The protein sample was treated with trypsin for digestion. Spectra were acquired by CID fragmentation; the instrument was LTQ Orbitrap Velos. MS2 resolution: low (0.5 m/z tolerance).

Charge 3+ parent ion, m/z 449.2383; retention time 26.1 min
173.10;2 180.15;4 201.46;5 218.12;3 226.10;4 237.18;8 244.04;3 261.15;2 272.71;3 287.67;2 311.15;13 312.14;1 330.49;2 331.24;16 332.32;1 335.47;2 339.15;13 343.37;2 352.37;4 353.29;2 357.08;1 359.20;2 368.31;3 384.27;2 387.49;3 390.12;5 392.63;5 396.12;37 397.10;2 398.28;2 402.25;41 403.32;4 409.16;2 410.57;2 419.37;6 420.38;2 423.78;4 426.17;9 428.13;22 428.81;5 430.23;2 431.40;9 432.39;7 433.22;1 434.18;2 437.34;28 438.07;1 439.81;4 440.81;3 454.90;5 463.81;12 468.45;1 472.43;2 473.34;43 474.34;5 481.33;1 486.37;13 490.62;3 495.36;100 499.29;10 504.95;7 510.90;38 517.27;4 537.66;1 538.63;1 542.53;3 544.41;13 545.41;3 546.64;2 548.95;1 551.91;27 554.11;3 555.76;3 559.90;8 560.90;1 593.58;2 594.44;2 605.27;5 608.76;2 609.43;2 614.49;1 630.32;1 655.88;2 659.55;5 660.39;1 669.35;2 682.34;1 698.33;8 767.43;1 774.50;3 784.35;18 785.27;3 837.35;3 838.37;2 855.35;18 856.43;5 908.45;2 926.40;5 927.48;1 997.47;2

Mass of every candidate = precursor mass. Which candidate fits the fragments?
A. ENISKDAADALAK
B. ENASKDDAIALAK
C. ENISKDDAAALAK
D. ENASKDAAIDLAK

C
Matching the b and y ions to the spectrum gives 15 for A, 9 for B, 19 for C and 9 for D.

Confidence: 0.99
Peak identities:
495.36 → y10++
473.34 → y5
402.25 → y4
437.34 → b8++
551.91 → y11++
428.13 → b8-H2O++
784.35 → b7-H2O
855.35 → b8-H2O
331.24 → y3
339.15 → b3-H2O
486.37 → y10-H2O++
544.41 → y6
463.81 → b9-H2O++
499.29 → b10-H2O++
426.17 → b4-H2O
474.34 → y5 isotope
226.10 → b2-H2O
403.32 → y4 isotope
785.27 → b7-H2O isotope
218.12 → y2
774.50 → y8
272.71 → y6++
545.41 → y6 isotope
244.04 → b2